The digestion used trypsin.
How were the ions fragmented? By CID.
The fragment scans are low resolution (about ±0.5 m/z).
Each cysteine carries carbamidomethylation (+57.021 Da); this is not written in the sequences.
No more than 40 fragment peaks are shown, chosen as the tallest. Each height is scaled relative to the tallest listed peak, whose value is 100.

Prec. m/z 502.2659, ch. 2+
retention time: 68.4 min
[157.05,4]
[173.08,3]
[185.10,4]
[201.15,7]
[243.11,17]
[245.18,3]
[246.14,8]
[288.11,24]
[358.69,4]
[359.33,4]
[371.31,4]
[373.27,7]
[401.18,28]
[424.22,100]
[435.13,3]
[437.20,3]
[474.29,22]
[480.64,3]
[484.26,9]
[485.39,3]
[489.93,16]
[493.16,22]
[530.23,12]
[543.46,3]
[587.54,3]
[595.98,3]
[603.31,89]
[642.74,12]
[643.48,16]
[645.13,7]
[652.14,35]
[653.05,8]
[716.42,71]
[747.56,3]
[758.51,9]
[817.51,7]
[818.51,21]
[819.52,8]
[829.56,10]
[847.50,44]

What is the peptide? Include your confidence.
1) GVMIEDIAR - firm

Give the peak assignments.
246.14 (y2), 359.33 (y3), 474.29 (y4), 603.31 (y5), 716.42 (y6), 358.69 (y6^2), 847.50 (y7), 424.22 (y7^2), 288.11 (b3), 401.18 (b4), 530.23 (b5), 758.51 (b7), 829.56 (b8), 373.27 (a4), 493.16 (parent-H2O^2)

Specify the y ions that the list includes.
y2, y3, y4, y5, y6 and y7.

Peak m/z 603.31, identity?
The signal at m/z 603.31 is annotated y5: the last 5 residues (EDIAR), charge 1+.

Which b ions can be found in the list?
b3, b4, b5, b7 and b8.